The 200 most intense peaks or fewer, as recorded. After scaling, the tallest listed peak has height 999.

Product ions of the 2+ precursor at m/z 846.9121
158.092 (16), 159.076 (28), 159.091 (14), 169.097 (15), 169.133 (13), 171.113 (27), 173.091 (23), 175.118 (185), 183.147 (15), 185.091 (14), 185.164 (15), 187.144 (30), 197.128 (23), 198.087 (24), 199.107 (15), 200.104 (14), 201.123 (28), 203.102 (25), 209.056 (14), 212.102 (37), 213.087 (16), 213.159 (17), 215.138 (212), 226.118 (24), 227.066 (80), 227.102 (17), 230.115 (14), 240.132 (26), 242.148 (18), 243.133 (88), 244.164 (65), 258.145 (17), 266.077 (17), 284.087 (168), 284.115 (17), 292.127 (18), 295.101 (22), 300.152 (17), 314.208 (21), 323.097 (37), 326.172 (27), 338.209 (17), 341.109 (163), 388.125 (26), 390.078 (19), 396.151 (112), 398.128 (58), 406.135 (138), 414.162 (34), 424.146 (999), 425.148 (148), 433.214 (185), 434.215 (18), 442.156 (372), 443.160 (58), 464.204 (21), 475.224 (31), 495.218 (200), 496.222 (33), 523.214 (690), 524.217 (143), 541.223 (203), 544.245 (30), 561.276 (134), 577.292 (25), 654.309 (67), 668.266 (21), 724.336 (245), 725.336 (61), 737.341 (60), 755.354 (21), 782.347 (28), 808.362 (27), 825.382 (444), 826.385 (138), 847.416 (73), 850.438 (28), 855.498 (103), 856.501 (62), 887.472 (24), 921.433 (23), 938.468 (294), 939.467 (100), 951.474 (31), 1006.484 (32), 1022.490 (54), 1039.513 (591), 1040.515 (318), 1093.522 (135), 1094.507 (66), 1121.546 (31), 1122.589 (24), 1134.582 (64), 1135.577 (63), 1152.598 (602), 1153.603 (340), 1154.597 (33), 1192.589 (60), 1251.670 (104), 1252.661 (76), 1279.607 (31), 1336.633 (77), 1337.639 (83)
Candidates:
#1 EN[Ammonia-loss]GGTVLTLTYQGSNR 0.75
Observed mass: 1691.810 Da
Peak labels: 158.09 is y1-NH3; 159.08 is int. GT; 175.12 is y1; 185.16 is int. VL-CO; 187.14 is int. LT-CO; 197.13 is int. LT-H2O; 201.12 is int. TV; 209.06 is b2-H2O; 213.16 is int. VL; 215.14 is int. LT; 227.07 is b2; 240.13 is int. GTV-H2O; 258.15 is int. GTV; 266.08 is b3-H2O; 284.09 is b3; 292.13 is int. YQ; 314.21 is int. TVL; 323.10 is b4-H2O; 341.11 is b4; 414.16 is a5; 424.15 is b5-H2O; 425.15 is b5-H2O iso1; 433.21 is y4; 434.22 is y4 iso1; 442.16 is b5; 443.16 is b5 iso1; 523.21 is b6-H2O; 524.22 is b6-H2O iso1; 541.22 is b6; 544.25 is y5-NH3; 561.28 is y5; 654.31 is b7; 724.34 is y6; 725.34 is y6 iso1; 737.34 is b8-H2O; 755.35 is b8; 808.36 is y7-NH3; 825.38 is y7; 826.39 is y7 iso1; 921.43 is y8-NH3; 938.47 is y8; 939.47 is y8 iso1; 951.47 is b10-H2O; 1022.49 is y9-NH3; 1039.51 is y9; 1040.52 is y9 iso1; 1134.58 is y10-H2O; 1135.58 is y10-H2O iso1; 1152.60 is y10; 1153.60 is y10 iso1; 1154.60 is y10 iso2; 1251.67 is y11

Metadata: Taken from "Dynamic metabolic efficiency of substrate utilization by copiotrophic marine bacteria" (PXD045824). The study covers Alteromonas macleodii and Ruegeria pomeroyi DSS-3. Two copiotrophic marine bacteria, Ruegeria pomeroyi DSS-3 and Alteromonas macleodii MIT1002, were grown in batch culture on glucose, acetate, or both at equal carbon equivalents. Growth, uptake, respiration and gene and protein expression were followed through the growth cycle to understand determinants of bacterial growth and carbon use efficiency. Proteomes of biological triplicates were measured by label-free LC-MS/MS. Recorded for this sample: strain: DSS-3; material: cells; medium: acetate. enzyme=trypsin. The instrument in this experiment was Orbitrap Fusion.